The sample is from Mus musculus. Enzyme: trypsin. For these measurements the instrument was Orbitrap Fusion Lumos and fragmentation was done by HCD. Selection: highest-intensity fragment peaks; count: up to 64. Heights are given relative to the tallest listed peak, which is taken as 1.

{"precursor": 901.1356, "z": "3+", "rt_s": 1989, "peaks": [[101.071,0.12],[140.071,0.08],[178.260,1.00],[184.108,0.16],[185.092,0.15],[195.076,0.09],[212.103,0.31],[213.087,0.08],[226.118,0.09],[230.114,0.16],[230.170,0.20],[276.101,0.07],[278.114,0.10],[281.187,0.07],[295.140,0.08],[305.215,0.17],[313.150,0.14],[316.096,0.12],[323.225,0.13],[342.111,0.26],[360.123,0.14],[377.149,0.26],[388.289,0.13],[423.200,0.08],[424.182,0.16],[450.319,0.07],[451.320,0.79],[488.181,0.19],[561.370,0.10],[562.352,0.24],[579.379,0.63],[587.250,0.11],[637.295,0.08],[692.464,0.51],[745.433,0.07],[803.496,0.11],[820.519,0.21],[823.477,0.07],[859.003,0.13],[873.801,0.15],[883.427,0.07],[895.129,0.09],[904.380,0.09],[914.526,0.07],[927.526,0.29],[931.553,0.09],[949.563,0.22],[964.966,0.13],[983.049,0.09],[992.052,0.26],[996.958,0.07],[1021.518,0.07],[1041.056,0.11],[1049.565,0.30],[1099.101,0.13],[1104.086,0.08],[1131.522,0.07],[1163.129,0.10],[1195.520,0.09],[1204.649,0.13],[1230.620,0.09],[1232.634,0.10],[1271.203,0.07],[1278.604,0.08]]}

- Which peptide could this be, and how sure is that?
    QTM(+15.99)QVDEHARPQTTLEQLQK(+304.21) (prob. 0.99)

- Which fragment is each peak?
  a1	101.071
b2-H2O	212.103
b2-NH3	213.087
int(PQ)	226.118
b2	230.114
int(M(+15.99)Q)	276.101
tag ion	305.215
b3-CH4SO	313.150
b3-NH3	360.123
b3	377.149
y1	451.320
b4-NH3	488.181
y2-H2O	561.370
y2-NH3	562.352
y2	579.379
b5-NH3	587.250
y3	692.464
y10++	745.433
y4-NH3	803.496
y4	820.519
y11++	823.477
y12++	859.003
p-H2O+++	895.129
y13++	927.526
y5-H2O	931.553
y5	949.563
y14-H2O++	983.049
y14++	992.052
b17-NH3++	996.958
y15-NH3++	1041.056
y15++	1049.565
y16++	1099.101
y17++	1163.129
b10-NH3	1195.520

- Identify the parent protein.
  3-ketoacyl-CoA thiolase, mitochondrial (Acaa2, Q8BWT1), residues 215 to 234.

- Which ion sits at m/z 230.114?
  At m/z 230.114: b2, corresponding to the first 2 residues (QT), charge 1+.